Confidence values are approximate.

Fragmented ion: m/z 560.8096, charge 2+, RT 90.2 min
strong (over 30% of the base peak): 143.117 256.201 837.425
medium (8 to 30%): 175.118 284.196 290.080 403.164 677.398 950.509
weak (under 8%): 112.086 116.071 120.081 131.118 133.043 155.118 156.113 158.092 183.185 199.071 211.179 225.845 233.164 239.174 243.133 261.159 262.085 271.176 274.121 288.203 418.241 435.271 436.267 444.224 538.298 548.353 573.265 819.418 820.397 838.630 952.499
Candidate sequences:
* (+57.02)-LLC(+57.02)ELFIR | 0.85
Modifications: carbamidomethylation on the N-terminus and carbamidomethylation on C3
Share of listed intensity explained: 92%
Cleavages seen: 7 of 7
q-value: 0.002
Observed mass: 1119.605 Da
Fragment assignments:
m/z 112.086: immonium R-NH3
m/z 120.081: immonium F
m/z 133.043: immonium C(cam)
m/z 143.117: a1
m/z 158.092: y1-NH3
m/z 175.118: y1
m/z 233.164: internal LF-CO
m/z 243.133: internal EL
m/z 256.201: a2
m/z 261.159: internal LF
m/z 262.085: internal C(+57.02)E-CO
m/z 271.176: y2-NH3
m/z 274.121: internal LC(+57.02)
m/z 284.196: b2
m/z 288.203: y2
m/z 290.080: internal C(+57.02)E
m/z 403.164: internal LC(+57.02)E
m/z 418.241: y3-NH3
m/z 435.271: y3
m/z 444.224: b3
m/z 548.353: y4
m/z 573.265: b4
m/z 677.398: y5
m/z 819.418: y6-H2O
m/z 820.397: y6-NH3
m/z 837.425: y6
m/z 950.509: y7

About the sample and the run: organism=Homo sapiens. Sample conditions: strain: Expi293F; material: purified recombinant PBAF complex bound to acetylated nucleosome; treatment: DSS cross-linking with ADP-BeF3. Proteins were cut into peptides with trypsin. Recorded with HCD fragmentation (instrument: Q Exactive).